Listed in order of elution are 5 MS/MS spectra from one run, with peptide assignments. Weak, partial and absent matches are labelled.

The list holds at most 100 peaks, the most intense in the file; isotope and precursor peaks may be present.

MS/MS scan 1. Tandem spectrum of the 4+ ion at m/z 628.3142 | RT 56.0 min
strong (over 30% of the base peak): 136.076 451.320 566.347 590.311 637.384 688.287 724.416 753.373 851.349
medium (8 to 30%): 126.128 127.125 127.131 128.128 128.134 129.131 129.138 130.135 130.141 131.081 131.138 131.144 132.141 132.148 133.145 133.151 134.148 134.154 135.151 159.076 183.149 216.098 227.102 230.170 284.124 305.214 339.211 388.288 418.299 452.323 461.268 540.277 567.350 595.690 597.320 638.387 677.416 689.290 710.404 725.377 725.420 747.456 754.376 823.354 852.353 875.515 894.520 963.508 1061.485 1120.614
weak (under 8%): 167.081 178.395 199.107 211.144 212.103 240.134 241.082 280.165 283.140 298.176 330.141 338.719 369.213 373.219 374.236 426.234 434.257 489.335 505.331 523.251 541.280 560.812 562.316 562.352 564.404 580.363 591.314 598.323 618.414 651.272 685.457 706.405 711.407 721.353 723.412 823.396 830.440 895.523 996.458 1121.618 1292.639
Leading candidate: [+304.2071]-S[+79.9663]SEYPISQNPEGLSADK[+304.2071] (0.65) or [+304.2071]-SS[+79.9663]EYPISQNPEGLSADK[+304.2071] (0.30)
Localization is not certain.
Neutral mass: 2509.228 Da
Assignments for the leading candidate:
126.13	reporter ion
127.13	reporter ion
127.13	reporter ion
128.13	reporter ion
128.13	reporter ion
129.13	reporter ion
129.14	reporter ion
130.14	reporter ion
130.14	reporter ion
131.08	int. SA-CO
131.14	reporter ion
131.14	reporter ion
132.14	reporter ion
132.15	reporter ion
133.15	reporter ion
133.15	reporter ion
134.15	reporter ion
134.15	reporter ion
135.15	reporter ion
136.08	Imm-Y
159.08	int. SA
183.15	int. PI-CO
199.11	int. PE-CO
211.14	int. PI
212.10	int. NP
216.10	int. SQ
227.10	int. PE
280.17	int. PIS-H2O
284.12	int. PEG
298.18	int. PIS
305.21	tag ion
330.14	int. SQN
426.23	int. PISQ
451.32	y1
452.32	y1 isotope
461.27	b2-H3PO4
540.28	int. PISQN
541.28	int. PISQN isotope
560.81	y8^2
566.35	y2
567.35	y2 isotope
590.31	b3-H3PO4
591.31	b3-H3PO4 isotope
637.38	y3
638.39	y3 isotope
688.29	b3
689.29	b3 isotope
706.41	y4-H2O
724.42	y4
725.38	y11^2
725.42	y4 isotope
753.37	b4-H3PO4
754.38	b4-H3PO4 isotope
823.35	a4
830.44	y13^2
851.35	b4
852.35	b4 isotope
894.52	y6
895.52	y6 isotope
963.51	b6-H3PO4
1061.49	b6
1120.61	y8
1121.62	y8 isotope
1292.64	b9-H3PO4

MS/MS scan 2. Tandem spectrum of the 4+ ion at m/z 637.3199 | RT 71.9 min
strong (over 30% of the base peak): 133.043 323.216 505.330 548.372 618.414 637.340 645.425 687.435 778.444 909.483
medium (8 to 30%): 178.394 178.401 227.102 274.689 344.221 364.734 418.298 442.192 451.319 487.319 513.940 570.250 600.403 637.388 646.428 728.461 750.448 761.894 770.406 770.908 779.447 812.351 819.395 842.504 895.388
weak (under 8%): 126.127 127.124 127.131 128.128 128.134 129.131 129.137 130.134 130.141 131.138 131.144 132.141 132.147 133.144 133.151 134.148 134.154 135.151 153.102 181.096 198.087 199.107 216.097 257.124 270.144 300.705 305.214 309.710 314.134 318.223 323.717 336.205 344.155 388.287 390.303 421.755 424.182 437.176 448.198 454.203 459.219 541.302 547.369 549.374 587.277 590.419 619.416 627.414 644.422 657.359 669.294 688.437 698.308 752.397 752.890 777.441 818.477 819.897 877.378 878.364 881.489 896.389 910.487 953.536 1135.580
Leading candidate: [+304.2071]-ISLC[+57.0215]MPESQQQNT[+79.9663]PPK[+304.2071] (0.99)
Precursor mass error: -2.4 ppm
Neutral mass: 2545.250 Da
Residues whose order the peaks leave open: P6-E7, S8-T13
Assignments:
126.13	reporter ion
127.12	reporter ion
127.13	reporter ion
128.13	reporter ion
128.13	reporter ion
129.13	reporter ion
129.14	reporter ion
130.13	reporter ion
130.14	reporter ion
131.14	reporter ion
131.14	reporter ion
132.14	reporter ion
132.15	reporter ion
133.04	Imm-C(cam)
133.14	reporter ion
133.15	reporter ion
134.15	reporter ion
134.15	reporter ion
135.15	reporter ion
198.09	int. SQ-H2O
199.11	int. PE-CO
216.10	int. SQ
227.10	int. PE
257.12	int. QQ
274.69	y2^2
305.21	tag ion
314.13	int. PES
323.22	y3^2
323.72	y3^2 isotope
344.16	int. SQQ
364.73	y4-H3PO4^2
390.30	a1
418.30	b1
421.76	y5-H3PO4^2
442.19	int. PESQ
451.32	y1
487.32	b2-H2O
505.33	b2
548.37	y2
549.37	y2 isotope
570.25	int. PESQQ
590.42	a3
600.40	b3-H2O
618.41	b3
619.42	b3 isotope
627.41	y3-H2O
645.43	y3
646.43	y3 isotope
657.36	y9-H3PO4^2
698.31	int. PESQQQ
728.46	y4-H3PO4
750.45	a4
770.41	y11-H3PO4^2
770.91	y11-H3PO4^2 isotope
778.44	b4
779.45	b4 isotope
819.40	y11^2
819.90	y11^2 isotope
842.50	y5-H3PO4
881.49	a5
909.48	b5
910.49	b5 isotope
1135.58	b7

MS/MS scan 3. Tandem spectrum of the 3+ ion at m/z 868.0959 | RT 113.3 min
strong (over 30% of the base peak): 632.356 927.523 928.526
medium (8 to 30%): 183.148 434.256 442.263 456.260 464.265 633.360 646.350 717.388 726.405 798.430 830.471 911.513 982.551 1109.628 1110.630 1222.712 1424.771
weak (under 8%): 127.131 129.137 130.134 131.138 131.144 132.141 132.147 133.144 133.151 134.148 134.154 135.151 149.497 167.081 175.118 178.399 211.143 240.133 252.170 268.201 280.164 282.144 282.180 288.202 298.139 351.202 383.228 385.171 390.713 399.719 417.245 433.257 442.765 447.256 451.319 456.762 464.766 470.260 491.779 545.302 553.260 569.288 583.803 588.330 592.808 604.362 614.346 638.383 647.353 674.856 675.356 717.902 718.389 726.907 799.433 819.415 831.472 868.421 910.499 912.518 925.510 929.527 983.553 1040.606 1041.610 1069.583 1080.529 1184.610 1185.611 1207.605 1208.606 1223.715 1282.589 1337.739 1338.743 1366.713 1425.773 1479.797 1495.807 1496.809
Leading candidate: [+304.2071]-EPTPS[+79.9663]IASDIS[+79.9663]LPIATQELR (0.95)
Precursor mass error: -0.2 ppm
Neutral mass: 2601.266 Da
Residues whose order the peaks leave open: P2-T3, P4-A7, S8-D9
Assignments:
127.13	reporter ion
129.14	reporter ion
130.13	reporter ion
131.14	reporter ion
131.14	reporter ion
132.14	reporter ion
132.15	reporter ion
133.14	reporter ion
133.15	reporter ion
134.15	reporter ion
134.15	reporter ion
135.15	reporter ion
175.12	y1
183.15	int. LP-CO
211.14	int. LP
282.18	int. PIA
288.20	y2
383.23	int. PIAT
417.25	y3
434.26	b1
464.27	y8^2
464.77	y8^2 isotope
545.30	y4
604.36	a3
614.35	b3-H2O
632.36	b3
633.36	b3 isotope
646.35	y5
647.35	y5 isotope
717.39	y6
718.39	y6 isotope
798.43	b5-H3PO4
799.43	b5-H3PO4 isotope
830.47	y7
831.47	y7 isotope
910.50	y8-NH3
911.51	b6-H3PO4
912.52	b6-H3PO4 isotope
927.52	y8
928.53	y8 isotope
929.53	y8 2nd isotope
982.55	b7-H3PO4
983.55	b7-H3PO4 isotope
1040.61	y9
1041.61	y9 isotope
1069.58	b8-H3PO4
1080.53	b7
1109.63	y10-H3PO4
1110.63	y10-H3PO4 isotope
1184.61	b9-H3PO4
1185.61	b9-H3PO4 isotope
1207.61	y10
1208.61	y10 isotope
1222.71	y11-H3PO4
1223.72	y11-H3PO4 isotope
1282.59	b9
1337.74	y12-H3PO4
1338.74	y12-H3PO4 isotope
1424.77	y13-H3PO4
1425.77	y13-H3PO4 isotope
1495.81	y14-H3PO4
1496.81	y14-H3PO4 isotope

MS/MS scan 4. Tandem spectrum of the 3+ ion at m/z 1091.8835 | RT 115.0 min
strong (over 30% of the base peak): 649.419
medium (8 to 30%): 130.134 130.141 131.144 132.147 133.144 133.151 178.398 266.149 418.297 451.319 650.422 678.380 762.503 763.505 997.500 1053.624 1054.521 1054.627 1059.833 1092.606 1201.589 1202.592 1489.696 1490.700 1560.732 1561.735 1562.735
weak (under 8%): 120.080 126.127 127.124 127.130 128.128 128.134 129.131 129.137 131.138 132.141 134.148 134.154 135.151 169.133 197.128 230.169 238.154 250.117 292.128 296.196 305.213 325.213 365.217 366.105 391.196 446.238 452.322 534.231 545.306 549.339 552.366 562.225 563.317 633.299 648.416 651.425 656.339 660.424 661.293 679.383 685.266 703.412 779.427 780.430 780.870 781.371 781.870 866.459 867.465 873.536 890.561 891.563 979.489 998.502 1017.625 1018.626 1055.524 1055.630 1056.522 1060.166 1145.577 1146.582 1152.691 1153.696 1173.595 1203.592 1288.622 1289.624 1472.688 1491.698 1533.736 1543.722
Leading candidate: [+304.2071]-LMETSMGFSSNAPTS[+79.9663]PVVYQLPTK[+304.2071] (0.90) or [+304.2071]-LMETSMGFSSNAPT[+79.9663]SPVVYQLPTK[+304.2071] (0.10)
Localization is not certain.
Precursor mass error: -2.2 ppm
Neutral mass: 3272.629 Da
Residues whose order the peaks leave open: S10-N11, P13-V17
Assignments for the leading candidate:
120.08	Imm-F
126.13	reporter ion
127.12	reporter ion
127.13	reporter ion
128.13	reporter ion
128.13	reporter ion
129.13	reporter ion
129.14	reporter ion
130.13	reporter ion
130.14	reporter ion
131.14	reporter ion
131.14	reporter ion
132.14	reporter ion
132.15	reporter ion
133.14	reporter ion
133.15	reporter ion
134.15	reporter ion
134.15	reporter ion
135.15	reporter ion
169.13	int. PV-CO
197.13	int. PV
292.13	int. YQ
296.20	int. PVV
305.21	tag ion
325.21	y3^2
366.11	int. PTS[+79.9663]
391.20	int. VYQ
418.30	b1
451.32	y1
452.32	y1 isotope
549.34	b2
552.37	y2
562.23	int. PTS[+79.9663]PV
649.42	y3
650.42	y3 isotope
651.43	y3 2nd isotope
661.29	int. PTS[+79.9663]PVV
678.38	b3
679.38	b3 isotope
762.50	y4
763.51	y4 isotope
779.43	b4
780.43	b4 isotope
866.46	b5
867.47	b5 isotope
873.54	y5-NH3
890.56	y5
891.56	y5 isotope
979.49	b6-H2O
997.50	b6
998.50	b6 isotope
1053.62	y6
1054.52	b7
1054.63	y6 isotope
1055.52	b7 isotope
1055.63	y6 2nd isotope
1056.52	b7 2nd isotope
1152.69	y7
1153.70	y7 isotope
1173.60	a8
1201.59	b8
1202.59	b8 isotope
1203.59	b8 2nd isotope
1288.62	b9
1289.62	b9 isotope
1489.70	b11
1490.70	b11 isotope
1491.70	b11 2nd isotope
1560.73	b12
1561.74	b12 isotope
1562.74	b12 2nd isotope

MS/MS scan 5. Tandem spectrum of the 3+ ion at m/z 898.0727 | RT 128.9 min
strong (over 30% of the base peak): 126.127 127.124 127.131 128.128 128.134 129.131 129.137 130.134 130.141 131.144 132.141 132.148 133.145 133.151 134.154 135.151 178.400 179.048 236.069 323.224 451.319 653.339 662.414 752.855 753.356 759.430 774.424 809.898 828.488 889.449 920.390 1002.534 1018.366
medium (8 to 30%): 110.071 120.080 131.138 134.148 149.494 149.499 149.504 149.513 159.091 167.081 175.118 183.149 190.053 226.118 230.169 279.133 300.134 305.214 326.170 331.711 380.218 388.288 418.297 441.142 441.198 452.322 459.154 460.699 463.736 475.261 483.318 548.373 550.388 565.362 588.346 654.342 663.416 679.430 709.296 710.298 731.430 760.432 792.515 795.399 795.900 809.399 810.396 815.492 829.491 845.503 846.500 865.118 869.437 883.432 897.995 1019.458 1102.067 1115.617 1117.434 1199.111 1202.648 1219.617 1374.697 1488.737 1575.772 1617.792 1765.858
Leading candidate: [+304.2071]-GGDS[+79.9663]SDDVSNGDSIIDWLNSVR (0.80) or [+304.2071]-GGDSS[+79.9663]DDVSNGDSIIDWLNSVR (0.20)
Localization is not certain.
Neutral mass: 2691.196 Da
Assignments for the leading candidate:
126.13	reporter ion
127.12	reporter ion
127.13	reporter ion
128.13	reporter ion
128.13	reporter ion
129.13	reporter ion
129.14	reporter ion
130.13	reporter ion
130.14	reporter ion
131.14	reporter ion
131.14	reporter ion
132.14	reporter ion
132.15	reporter ion
133.15	reporter ion
133.15	reporter ion
134.15	reporter ion
134.15	reporter ion
135.15	reporter ion
159.09	Imm-W
175.12	y1
305.21	tag ion
475.26	y4
588.35	y5
774.42	y6
889.45	y7
920.39	b7-H3PO4
1002.53	y8
1018.37	b7
1019.46	b8-H3PO4
1115.62	y9
1117.43	b8
1202.65	y10
1374.70	y12
1488.74	y13
1575.77	y14

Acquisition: Organism of origin: Homo sapiens. The study examines the dependency of acute leukemia cells on noncanonical PI3Kγ signaling, including PAK1 as a substrate, and the effects of the PI3Kγ inhibitor eganelisib. These runs are two injections of one TMTpro-18plex multiplexed phosphopeptide-enriched sample, so the conditions are mixed within each run. Recorded for this sample: extract: phosphopeptide enrichment (Fe-NTA). enzyme=trypsin. Run on Orbitrap Fusion Lumos, fragmented with HCD.